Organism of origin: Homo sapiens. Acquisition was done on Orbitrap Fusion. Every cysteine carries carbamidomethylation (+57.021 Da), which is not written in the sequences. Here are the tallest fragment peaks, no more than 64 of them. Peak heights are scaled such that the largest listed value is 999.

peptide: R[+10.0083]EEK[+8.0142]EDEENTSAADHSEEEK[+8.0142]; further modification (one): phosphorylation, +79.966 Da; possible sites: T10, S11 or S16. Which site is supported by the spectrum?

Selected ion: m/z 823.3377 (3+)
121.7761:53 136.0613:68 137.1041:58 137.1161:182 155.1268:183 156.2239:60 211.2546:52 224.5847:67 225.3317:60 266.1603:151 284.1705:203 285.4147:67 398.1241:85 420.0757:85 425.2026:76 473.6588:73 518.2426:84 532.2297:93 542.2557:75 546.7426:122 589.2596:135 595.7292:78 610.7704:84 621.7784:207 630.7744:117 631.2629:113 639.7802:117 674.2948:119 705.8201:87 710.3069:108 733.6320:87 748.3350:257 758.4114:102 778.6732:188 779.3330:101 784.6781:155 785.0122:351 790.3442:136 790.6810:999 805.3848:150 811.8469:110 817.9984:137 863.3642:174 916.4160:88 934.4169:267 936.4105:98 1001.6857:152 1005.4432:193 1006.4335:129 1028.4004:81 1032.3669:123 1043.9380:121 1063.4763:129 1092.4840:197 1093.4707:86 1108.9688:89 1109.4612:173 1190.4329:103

The site turns out to be S16: R[+10.0083]EEK[+8.0142]EDEENTSAADHS[+79.9663]EEEK[+8.0142]. Modification at S16 explains b14^2 at 811.8469 and y8 at 1032.3669; modification at S11 does not. There is a fit between b10^2 at 639.7802, b14^2 at 811.8469 and y8 at 1032.3669 and S16, and none between b10^2 at 639.7802, b14^2 at 811.8469 and y8 at 1032.3669 and T10.

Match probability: 99%
Marked peaks: 790.6810 = precursor-H3PO4^3; 934.4169 = b7; 748.3350 = y6-H3PO4; 284.1705 = y2; 1092.4840 = y10-H3PO4; 1005.4432 = y9-H3PO4; 155.1268 = y1; 137.1161 = y1-H2O; 863.3642 = y7-H3PO4; 266.1603 = y2-H2O; 805.3848 = b6; 589.2596 = b9^2; 1063.4763 = b8; 1006.4335 = y9-H3PO4+i; 1032.3669 = y8; 546.7426 = y10-H3PO4^2; 1043.9380 = b18-H3PO4^2; 674.2948 = b11-H2O^2; 630.7744 = b10-H2O^2; 639.7802 = b10^2; 631.2629 = b10-NH3^2; 811.8469 = b14^2; 710.3069 = b12-NH3^2; 1190.4329 = y10; 532.2297 = b8^2; 916.4160 = b7-H2O; 1093.4707 = y10-H3PO4+i; 1028.4004 = b17^2; 595.7292 = y10^2; 425.2026 = b3; 542.2557 = y4